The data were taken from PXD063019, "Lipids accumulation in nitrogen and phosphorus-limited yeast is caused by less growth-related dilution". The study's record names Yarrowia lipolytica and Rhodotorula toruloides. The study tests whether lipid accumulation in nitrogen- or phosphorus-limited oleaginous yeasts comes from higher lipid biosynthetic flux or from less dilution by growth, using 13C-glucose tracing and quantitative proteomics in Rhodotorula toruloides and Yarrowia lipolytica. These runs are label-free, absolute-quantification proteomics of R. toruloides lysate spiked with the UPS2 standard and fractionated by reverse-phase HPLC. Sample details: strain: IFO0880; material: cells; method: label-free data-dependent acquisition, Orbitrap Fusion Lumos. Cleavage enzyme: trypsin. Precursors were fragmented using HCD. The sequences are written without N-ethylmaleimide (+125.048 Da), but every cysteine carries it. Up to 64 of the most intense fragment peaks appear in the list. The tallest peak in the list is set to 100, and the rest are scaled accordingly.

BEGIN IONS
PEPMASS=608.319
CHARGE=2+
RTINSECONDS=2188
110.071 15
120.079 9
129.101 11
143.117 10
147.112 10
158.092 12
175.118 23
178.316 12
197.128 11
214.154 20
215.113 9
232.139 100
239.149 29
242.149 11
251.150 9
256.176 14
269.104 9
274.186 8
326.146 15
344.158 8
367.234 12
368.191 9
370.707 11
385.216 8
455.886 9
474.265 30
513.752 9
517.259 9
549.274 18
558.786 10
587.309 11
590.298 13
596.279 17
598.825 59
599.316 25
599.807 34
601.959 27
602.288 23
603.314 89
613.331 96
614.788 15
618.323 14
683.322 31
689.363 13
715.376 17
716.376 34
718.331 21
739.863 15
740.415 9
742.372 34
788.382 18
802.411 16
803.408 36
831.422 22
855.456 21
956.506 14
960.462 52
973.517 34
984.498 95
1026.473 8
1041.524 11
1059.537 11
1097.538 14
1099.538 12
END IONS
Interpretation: VRELDELEGR [very high, 99%]
Mods: none
Molecular formula: C50H86N16O19
Explained intensity: 54%
Cleavages seen: 9 of 9
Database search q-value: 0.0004
Order not shown by the fragments: none
Interpreted peaks: 232.14 -> y2; 613.33 -> b5; 984.50 -> b8; 603.31 -> y5; 960.46 -> y8; 742.37 -> b6; 599.81 -> precursor-NH3++; 474.27 -> y4; 239.15 -> b2-NH3; 599.32 -> precursor-H2O++; 175.12 -> y1; 831.42 -> y7; 718.33 -> y6; 855.46 -> b7; 956.51 -> a8; 256.18 -> b2; 1099.54 -> y9-NH3; 158.09 -> y1-NH3; 1041.52 -> b9; 558.79 -> y9++; 368.19 -> b3-NH3; 215.11 -> y2-NH3; 385.22 -> b3; 344.16 -> y3-NH3